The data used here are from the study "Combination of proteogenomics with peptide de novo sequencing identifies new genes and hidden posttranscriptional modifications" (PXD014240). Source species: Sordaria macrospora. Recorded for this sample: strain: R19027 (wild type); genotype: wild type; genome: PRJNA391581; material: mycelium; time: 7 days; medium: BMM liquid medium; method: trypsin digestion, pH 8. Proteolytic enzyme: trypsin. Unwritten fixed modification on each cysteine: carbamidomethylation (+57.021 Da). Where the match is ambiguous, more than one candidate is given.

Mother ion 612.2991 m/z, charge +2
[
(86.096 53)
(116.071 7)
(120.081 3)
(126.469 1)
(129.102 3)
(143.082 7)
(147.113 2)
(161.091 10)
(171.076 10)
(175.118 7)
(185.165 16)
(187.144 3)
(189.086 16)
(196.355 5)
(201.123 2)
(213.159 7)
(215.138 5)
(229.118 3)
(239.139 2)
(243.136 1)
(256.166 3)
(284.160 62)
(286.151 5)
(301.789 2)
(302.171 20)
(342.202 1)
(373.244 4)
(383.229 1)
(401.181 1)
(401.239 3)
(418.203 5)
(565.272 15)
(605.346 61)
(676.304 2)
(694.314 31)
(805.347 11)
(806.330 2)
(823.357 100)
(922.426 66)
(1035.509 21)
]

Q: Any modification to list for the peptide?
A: None to report.

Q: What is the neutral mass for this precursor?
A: 1222.584 Da, found by subtracting 1.00728 from the m/z and multiplying the difference by 2.

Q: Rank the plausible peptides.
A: STLVEEFDQR [0.99]

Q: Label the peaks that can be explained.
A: y6 at 823.357, y7 at 922.426, b3-18 at 284.160, immonium L/I at 86.096, y5 at 694.314, y8 at 1035.509, b3 at 302.171, int. LV-28 at 185.165, b2 at 189.086, y4 at 565.272, y6-18 at 805.347, b2-18 at 171.076, a2 at 161.091, y1 at 175.118, int. LV at 213.159, y3 at 418.203, int. TL at 215.138, y2-17 at 286.151, a4 at 373.244, b4 at 401.239, int. TL-28 at 187.144, immonium F at 120.081, int. VE at 229.118, int. VE-28 at 201.123, y6-17 at 806.330, y5-18 at 676.304, y3-17 at 401.181, int. LVE at 342.202, b4-18 at 383.229

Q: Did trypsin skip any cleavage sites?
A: There are none.

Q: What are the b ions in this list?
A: b2, b3 and b4.

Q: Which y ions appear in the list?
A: y1, y3, y4, y5, y6, y7 and y8.